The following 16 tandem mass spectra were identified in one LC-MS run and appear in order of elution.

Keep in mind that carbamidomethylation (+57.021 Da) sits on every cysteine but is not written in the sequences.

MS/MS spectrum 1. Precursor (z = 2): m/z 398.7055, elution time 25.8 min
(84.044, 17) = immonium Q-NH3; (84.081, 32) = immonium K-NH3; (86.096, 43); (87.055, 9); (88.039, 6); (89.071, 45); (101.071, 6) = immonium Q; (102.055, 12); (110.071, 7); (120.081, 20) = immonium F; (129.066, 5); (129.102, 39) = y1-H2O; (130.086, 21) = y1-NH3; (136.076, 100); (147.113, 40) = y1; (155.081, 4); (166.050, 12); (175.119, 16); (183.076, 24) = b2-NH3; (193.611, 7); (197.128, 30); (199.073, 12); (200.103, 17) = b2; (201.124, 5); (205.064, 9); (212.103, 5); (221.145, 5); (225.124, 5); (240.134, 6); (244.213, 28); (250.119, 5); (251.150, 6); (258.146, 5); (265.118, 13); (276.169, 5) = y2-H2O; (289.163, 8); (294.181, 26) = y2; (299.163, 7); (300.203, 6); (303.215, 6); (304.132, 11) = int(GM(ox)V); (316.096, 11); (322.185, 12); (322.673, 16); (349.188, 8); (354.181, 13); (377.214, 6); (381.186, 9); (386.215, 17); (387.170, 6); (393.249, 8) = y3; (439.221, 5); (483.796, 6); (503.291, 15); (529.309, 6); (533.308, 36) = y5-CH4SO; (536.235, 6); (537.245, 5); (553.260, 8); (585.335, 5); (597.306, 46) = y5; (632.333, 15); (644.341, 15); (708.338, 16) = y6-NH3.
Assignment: AQGM(ox)VFK (very high)
Protein match: 40S ribosomal protein S3 (EHI_146340, C4LT02)

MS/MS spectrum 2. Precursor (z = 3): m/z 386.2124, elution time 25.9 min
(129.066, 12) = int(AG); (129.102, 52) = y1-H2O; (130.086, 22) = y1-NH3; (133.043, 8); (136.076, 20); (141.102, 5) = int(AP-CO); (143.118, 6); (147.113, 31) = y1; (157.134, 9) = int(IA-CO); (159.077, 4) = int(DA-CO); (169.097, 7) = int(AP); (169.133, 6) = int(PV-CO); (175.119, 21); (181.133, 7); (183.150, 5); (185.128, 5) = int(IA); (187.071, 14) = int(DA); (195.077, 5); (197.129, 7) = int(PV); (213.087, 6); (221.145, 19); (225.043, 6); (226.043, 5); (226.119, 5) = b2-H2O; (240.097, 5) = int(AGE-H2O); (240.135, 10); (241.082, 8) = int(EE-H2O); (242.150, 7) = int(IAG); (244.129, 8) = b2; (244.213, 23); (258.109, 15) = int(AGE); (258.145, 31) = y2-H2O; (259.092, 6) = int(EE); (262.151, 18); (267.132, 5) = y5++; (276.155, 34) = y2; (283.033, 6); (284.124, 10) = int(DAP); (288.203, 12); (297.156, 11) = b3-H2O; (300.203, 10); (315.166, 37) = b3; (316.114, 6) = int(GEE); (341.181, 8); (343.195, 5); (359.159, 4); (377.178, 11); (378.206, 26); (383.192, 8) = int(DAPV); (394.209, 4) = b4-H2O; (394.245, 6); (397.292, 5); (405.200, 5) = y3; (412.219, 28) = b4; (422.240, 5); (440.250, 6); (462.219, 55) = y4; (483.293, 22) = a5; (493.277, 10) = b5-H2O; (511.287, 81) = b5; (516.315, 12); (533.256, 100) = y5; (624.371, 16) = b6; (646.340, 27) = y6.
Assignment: KDAPVIAGEEK (very high)
Protein match: Small ribosomal subunit protein uS2 (EHI_081410, C4M5A0)

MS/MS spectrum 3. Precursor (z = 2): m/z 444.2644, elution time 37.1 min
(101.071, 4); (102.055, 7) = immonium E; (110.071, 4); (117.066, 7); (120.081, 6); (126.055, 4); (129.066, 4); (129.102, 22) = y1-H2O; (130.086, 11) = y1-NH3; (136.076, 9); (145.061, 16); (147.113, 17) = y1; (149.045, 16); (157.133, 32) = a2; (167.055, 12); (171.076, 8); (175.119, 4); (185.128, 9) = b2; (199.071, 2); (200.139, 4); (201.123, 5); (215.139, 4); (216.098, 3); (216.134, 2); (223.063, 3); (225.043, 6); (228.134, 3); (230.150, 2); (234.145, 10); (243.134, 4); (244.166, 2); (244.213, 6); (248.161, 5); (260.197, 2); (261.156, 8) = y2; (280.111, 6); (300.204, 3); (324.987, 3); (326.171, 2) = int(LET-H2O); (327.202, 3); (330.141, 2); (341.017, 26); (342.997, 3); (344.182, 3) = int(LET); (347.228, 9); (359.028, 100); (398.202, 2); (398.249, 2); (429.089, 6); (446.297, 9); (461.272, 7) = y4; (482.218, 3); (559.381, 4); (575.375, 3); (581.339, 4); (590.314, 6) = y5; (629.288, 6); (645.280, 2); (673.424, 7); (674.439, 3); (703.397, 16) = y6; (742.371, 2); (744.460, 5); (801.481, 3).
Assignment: AILETVNK (very high)
Protein match: Long-chain-fatty-acid--CoA ligase, putative (EHI_127830, C4M520)

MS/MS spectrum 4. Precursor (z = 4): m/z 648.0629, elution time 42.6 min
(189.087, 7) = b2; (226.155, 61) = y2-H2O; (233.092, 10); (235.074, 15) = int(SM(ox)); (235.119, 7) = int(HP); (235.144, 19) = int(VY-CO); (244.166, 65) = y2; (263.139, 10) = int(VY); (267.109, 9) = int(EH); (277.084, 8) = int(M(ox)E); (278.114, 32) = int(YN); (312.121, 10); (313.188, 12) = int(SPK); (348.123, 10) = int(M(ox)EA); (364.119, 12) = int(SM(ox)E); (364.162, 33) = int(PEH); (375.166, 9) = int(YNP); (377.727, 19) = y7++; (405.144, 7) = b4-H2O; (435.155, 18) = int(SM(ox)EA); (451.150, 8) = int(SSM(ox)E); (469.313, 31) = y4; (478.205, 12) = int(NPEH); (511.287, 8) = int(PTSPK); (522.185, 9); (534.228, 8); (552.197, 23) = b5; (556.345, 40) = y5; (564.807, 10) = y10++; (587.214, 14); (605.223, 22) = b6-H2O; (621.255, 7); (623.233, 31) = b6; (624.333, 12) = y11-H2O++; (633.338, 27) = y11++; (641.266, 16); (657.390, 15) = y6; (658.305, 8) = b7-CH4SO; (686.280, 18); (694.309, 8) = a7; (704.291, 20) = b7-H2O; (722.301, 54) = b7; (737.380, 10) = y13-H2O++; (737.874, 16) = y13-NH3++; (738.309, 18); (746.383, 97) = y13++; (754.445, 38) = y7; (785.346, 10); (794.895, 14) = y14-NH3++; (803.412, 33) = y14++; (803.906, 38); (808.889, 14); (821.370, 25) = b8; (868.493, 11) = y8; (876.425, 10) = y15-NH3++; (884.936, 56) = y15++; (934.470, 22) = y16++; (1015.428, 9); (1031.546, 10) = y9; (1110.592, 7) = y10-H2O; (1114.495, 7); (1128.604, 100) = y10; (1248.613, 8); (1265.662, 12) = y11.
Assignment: TSSM(ox)EAVVYNPEHPYNPTSPKPK (very high)
Protein match: 1,4-alpha-glucan branching enzyme (EHI_106090, C4M384)

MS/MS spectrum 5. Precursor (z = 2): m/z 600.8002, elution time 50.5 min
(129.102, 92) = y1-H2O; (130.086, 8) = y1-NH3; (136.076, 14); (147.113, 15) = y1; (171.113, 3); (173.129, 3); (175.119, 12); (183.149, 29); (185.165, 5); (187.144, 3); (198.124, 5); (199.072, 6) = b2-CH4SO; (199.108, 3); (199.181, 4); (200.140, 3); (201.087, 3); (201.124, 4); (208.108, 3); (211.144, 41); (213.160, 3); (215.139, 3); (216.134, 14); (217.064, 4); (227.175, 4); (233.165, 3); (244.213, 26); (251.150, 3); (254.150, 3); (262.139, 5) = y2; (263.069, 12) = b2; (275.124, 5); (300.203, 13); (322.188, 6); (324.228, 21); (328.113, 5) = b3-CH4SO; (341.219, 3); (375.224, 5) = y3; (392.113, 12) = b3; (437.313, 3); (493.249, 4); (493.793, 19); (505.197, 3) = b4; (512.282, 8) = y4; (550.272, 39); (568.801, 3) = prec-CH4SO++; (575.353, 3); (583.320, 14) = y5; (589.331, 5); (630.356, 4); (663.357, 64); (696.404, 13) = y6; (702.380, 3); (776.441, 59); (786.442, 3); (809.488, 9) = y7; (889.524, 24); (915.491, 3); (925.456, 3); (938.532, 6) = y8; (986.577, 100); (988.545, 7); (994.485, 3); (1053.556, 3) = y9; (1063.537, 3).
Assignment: M(ox)DELLAHLDK (high)
Protein match: Uncharacterized protein (EHI_036600, B1N497)
Likely co-fragmented peptide: SKPLIIGGNFR (2+), giving 175.119 (y1); 216.134 (b2); 322.188 (y2); 493.249 (y4); 550.272 (y5); 663.357 (y6); 776.441 (y7); 889.524 (y8); 986.577 (y9)

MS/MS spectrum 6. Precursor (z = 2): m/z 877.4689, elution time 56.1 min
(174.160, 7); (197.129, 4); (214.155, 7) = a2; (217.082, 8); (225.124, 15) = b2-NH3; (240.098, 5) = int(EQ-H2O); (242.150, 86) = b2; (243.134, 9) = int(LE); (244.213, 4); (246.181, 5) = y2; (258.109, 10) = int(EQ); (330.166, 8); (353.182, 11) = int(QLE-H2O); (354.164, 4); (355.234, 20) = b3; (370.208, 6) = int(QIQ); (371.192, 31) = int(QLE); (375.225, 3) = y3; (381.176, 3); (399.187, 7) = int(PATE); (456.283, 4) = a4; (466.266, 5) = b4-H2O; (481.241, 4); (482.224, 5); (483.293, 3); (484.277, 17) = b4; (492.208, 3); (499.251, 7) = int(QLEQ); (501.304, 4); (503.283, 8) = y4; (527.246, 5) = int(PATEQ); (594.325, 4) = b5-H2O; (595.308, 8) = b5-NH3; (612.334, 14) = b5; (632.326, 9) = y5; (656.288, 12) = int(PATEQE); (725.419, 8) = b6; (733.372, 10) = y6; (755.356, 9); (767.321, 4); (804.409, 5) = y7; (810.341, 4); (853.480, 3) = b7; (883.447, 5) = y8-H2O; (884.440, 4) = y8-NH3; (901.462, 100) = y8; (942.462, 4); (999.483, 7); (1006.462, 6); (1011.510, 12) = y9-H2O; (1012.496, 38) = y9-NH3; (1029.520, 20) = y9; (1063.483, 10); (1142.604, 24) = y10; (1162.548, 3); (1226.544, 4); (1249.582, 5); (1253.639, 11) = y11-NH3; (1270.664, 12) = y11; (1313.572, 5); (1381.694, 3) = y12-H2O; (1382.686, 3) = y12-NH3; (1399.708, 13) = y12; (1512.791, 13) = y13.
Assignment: LQLEQIQPATEQEVK (very high)
Protein match: GOLD domain-containing protein (EHI_038590, A0A8U0WP28)

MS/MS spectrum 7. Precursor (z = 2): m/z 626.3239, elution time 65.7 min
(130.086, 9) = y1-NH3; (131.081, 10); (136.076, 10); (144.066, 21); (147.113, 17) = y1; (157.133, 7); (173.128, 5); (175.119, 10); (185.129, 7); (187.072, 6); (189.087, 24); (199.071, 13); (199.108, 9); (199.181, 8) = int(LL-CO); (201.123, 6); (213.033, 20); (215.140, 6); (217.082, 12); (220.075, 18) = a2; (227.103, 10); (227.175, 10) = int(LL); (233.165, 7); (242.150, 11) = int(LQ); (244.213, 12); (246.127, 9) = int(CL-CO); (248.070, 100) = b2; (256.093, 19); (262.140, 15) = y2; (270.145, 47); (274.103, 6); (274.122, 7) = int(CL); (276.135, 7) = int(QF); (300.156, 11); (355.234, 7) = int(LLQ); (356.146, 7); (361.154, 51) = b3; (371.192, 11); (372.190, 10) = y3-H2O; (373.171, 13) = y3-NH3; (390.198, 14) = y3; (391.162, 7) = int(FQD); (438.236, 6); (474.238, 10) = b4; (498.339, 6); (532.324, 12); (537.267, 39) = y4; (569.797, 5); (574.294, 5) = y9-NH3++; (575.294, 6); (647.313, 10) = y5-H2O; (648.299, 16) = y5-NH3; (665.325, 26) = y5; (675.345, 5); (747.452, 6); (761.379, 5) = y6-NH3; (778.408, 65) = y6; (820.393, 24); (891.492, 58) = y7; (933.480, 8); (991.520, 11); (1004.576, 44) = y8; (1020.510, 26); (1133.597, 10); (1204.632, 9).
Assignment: SCLLLQFQDK (very high)
Likely co-fragmented peptide: DTGVDALAISIGTSHGAYK (3+), giving 217.082 (b2); 274.103 (b3); 438.236 (y4); 575.294 (y5); 820.393 (y8); 933.480 (y9); 1020.510 (y10); 1133.597 (y11); 1204.632 (y12)

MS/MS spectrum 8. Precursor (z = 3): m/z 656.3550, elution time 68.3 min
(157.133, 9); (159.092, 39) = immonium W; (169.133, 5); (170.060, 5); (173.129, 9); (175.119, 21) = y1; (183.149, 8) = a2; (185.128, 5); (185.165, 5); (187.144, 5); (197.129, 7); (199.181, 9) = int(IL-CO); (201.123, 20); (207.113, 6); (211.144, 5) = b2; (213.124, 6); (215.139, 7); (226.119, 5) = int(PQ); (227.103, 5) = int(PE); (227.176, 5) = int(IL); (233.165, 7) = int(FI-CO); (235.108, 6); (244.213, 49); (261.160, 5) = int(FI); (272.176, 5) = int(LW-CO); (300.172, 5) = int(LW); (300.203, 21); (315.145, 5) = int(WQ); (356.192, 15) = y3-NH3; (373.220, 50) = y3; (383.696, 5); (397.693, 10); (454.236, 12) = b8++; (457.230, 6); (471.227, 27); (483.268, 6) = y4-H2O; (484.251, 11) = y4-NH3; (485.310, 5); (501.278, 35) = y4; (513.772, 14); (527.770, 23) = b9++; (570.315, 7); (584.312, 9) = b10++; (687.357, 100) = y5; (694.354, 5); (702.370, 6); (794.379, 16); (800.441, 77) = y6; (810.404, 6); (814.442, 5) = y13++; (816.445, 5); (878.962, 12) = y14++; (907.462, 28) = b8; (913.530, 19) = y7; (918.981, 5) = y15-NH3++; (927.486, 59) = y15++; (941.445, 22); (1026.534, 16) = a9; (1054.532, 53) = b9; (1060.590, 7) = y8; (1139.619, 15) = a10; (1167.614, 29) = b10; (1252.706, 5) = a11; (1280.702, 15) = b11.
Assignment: LPERPQGEFILWQPTR (very high)
Protein match: Filopodin, putative (EHI_167130, C4LYB3)

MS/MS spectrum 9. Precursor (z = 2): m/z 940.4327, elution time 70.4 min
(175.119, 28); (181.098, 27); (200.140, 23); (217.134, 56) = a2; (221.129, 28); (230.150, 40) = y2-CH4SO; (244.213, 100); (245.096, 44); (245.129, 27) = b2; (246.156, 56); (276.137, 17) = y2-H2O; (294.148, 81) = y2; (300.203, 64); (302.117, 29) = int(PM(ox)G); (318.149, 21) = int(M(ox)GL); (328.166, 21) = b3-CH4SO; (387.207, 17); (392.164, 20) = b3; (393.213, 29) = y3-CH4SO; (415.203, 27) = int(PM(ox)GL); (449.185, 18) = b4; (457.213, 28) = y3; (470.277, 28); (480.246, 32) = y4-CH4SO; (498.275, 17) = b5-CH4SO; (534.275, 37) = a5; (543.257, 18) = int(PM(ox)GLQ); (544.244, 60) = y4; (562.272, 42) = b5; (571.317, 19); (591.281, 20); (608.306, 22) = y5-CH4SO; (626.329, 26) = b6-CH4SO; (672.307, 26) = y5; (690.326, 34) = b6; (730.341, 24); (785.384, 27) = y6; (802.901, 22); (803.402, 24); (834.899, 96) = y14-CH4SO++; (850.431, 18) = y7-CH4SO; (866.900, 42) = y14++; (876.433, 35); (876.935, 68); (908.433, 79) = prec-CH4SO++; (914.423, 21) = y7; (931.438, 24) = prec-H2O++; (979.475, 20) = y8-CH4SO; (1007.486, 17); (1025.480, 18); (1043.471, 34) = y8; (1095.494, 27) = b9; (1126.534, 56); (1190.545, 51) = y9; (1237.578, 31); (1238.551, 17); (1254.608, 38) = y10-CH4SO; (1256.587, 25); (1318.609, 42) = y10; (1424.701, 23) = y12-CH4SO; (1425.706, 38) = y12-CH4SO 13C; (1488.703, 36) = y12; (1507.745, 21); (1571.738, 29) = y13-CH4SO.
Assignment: FPM(ox)GLQFEELQSYM(ox)K (very high)
Protein match: PCI domain-containing protein (EHI_143550, C4M816)

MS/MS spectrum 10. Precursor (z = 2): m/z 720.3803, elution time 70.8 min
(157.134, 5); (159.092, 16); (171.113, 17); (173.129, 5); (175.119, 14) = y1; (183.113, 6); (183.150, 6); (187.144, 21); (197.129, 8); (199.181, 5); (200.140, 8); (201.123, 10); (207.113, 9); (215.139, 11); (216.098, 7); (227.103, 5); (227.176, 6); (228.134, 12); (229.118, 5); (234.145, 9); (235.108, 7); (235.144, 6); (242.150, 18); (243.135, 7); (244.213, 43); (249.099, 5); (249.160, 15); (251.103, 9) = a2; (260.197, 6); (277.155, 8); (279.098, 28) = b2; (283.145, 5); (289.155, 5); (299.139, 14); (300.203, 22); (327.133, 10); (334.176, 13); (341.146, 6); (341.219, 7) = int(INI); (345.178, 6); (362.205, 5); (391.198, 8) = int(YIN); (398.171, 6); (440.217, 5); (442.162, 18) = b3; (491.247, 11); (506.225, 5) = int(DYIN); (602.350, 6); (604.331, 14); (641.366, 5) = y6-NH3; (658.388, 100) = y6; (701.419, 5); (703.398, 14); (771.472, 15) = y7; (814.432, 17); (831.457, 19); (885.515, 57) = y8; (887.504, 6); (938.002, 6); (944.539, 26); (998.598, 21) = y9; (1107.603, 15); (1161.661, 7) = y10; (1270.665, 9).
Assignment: YDYINIPVSISR (very high)
Protein match: Uncharacterized protein (EHI_059690, C4M339)

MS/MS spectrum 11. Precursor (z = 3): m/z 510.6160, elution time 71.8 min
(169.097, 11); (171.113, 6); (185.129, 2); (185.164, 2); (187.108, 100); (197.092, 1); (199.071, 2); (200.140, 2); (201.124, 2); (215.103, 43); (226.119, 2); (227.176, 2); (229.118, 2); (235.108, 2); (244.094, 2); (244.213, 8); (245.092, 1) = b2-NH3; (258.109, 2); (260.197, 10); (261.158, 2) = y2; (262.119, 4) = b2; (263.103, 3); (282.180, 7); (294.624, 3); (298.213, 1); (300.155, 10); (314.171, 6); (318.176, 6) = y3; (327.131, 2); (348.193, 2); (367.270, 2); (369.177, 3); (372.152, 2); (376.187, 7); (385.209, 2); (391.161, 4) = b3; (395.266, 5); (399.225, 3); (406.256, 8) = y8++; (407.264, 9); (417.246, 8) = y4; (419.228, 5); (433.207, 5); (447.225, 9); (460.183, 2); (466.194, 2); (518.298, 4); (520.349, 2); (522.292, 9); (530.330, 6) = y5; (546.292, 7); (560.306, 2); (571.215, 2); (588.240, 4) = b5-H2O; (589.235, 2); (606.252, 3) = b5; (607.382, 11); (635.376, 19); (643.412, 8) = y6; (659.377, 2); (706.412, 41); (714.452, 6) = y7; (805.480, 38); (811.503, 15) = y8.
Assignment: FNEQSIPALLVGNK (very high)
Protein match: Ras-related protein Rab (EHI_177520, A0A8U0WPU0)
Likely co-fragmented peptide: DVVAIDFIK (2+), giving 215.103 (b2); 260.197 (y2); 314.171 (b3); 385.209 (b4); 407.264 (y3); 522.292 (y4); 635.376 (y5); 706.412 (y6); 805.480 (y7)

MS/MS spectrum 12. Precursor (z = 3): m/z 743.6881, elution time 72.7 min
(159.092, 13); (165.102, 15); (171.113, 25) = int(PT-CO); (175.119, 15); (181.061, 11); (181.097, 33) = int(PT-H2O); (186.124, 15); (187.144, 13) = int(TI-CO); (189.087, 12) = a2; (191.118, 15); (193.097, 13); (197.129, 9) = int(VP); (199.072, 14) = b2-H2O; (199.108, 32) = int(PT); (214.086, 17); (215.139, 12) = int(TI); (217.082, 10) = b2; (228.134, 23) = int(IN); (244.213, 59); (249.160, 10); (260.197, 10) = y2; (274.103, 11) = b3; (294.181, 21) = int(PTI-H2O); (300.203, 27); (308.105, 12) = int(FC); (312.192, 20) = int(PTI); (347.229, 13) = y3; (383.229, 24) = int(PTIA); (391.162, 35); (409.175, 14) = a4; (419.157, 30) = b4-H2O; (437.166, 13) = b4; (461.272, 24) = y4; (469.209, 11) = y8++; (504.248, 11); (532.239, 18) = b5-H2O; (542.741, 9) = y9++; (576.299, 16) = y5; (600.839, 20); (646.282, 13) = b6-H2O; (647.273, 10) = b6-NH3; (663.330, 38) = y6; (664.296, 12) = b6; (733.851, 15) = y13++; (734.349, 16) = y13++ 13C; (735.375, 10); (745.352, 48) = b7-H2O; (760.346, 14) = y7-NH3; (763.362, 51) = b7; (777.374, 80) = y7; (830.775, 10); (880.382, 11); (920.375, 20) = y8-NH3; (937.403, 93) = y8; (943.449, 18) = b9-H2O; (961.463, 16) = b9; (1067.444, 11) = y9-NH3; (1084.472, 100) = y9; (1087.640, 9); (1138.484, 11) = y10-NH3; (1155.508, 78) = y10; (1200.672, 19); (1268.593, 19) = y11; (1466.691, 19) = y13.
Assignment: ESGYINVPTIAFCNSDNSLK (very high)
Protein match: Small ribosomal subunit protein uS2 (EHI_081410, C4M5A0)

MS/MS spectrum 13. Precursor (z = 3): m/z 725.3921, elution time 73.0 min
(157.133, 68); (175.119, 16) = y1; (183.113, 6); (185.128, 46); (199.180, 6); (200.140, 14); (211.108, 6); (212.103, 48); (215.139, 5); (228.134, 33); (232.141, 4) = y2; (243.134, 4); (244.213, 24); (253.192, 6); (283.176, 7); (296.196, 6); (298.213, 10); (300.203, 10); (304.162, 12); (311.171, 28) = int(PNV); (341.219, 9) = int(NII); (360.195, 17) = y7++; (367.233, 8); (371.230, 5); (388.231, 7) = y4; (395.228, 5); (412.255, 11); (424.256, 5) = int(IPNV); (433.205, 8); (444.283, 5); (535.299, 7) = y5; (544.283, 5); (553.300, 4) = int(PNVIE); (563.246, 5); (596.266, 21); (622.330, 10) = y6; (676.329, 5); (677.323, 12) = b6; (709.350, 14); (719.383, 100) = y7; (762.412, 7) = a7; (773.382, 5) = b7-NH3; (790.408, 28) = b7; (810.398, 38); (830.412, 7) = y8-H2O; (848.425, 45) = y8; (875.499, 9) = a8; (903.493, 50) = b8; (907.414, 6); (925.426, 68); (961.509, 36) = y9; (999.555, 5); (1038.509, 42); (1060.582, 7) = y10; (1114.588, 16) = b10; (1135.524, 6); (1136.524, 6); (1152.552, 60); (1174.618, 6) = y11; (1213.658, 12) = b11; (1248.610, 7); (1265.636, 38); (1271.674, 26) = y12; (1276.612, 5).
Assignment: KVYGDNIIPNVIEPSFGVGR (very high)
Protein match: glycine--tRNA ligase (EHI_073460, C4LXL0)
Likely co-fragmented peptide: AILNLDTLYEER (2+), giving 185.128 (b2); 298.213 (b3); 304.162 (y2); 412.255 (b4); 433.205 (y3); 596.266 (y4); 709.350 (y5); 810.398 (y6); 925.426 (y7); 1038.509 (y8); 1152.552 (y9); 1265.636 (y10)

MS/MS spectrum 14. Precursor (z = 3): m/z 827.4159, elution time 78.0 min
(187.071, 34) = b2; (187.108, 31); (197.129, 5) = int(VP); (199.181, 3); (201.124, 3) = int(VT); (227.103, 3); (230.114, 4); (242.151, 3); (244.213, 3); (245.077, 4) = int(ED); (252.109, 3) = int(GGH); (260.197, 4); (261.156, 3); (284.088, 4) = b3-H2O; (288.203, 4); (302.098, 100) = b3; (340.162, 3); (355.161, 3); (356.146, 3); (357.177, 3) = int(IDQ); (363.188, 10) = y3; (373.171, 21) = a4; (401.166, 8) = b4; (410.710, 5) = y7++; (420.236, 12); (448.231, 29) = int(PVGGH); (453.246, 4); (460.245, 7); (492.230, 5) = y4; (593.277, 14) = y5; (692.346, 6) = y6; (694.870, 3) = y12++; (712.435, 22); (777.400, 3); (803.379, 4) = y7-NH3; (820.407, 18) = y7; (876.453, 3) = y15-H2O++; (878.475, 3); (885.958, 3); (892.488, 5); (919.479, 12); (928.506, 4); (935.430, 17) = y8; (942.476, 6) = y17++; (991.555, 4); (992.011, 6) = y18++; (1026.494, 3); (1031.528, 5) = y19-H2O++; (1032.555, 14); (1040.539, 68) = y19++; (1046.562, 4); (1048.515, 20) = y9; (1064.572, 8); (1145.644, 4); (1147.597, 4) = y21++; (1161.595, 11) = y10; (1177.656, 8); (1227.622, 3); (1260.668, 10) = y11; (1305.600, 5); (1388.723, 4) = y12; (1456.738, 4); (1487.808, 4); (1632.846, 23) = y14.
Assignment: GEDVPVGGHPFQVIIDQVTESEK (very high)
Protein match: Filamin 2, putative (EHI_104630, C4LZ72)

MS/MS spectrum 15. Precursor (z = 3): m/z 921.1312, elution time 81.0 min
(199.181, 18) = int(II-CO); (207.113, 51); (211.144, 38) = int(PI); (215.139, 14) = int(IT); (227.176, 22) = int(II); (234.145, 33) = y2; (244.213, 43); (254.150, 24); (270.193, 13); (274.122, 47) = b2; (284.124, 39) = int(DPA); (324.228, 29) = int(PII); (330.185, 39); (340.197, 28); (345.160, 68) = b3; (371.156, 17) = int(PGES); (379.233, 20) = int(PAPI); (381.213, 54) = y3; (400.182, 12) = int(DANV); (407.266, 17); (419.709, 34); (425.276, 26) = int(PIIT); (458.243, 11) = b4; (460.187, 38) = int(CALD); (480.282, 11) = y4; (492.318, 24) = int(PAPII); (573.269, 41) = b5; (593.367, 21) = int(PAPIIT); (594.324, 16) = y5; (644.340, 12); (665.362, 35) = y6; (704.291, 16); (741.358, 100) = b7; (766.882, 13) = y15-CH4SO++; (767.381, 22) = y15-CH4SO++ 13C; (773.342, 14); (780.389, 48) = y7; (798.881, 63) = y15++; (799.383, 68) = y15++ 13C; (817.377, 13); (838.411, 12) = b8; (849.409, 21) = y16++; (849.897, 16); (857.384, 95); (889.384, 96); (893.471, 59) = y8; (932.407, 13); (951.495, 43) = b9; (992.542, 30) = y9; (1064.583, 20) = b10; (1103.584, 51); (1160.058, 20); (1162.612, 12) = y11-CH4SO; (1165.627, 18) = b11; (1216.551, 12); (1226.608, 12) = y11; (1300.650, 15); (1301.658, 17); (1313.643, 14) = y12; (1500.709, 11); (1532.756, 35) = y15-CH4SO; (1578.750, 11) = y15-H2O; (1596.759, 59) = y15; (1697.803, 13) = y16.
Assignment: ICALDPAPIITPGESSM(ox)VIDANVFSK (very high)
Protein match: SH3 domain protein (EHI_187770, C4M9I2)

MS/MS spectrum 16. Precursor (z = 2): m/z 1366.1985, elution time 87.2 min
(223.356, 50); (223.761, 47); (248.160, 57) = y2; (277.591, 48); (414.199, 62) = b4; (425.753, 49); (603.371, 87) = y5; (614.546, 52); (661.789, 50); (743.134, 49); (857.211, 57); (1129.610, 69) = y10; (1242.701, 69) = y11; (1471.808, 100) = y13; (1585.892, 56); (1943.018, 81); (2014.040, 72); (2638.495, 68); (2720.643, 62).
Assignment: NAIDFASANDQLTQLNNQVAELITK (high)
Protein match: Uncharacterized protein (EHI_096340, C4LWE7)

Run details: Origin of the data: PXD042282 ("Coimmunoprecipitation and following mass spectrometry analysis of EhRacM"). Source organism: Entamoeba histolytica HM-1:IMSS. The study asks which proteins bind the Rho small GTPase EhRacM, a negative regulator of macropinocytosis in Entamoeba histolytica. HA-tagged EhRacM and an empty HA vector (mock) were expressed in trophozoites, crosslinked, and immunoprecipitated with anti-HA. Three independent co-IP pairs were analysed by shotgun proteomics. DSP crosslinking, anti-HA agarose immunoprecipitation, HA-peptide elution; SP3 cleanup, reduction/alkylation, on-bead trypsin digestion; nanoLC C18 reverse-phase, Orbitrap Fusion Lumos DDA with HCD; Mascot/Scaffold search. Conditions of this sample: strain: HM-1:IMSS; material: trophozoites; genotype: HA-EhRacM overexpression; treatment: DSP crosslinking; medium: BIS medium; extract: anti-HA co-immunoprecipitation eluate. Cleaved with trypsin. Analysis was carried out on Orbitrap Fusion Lumos.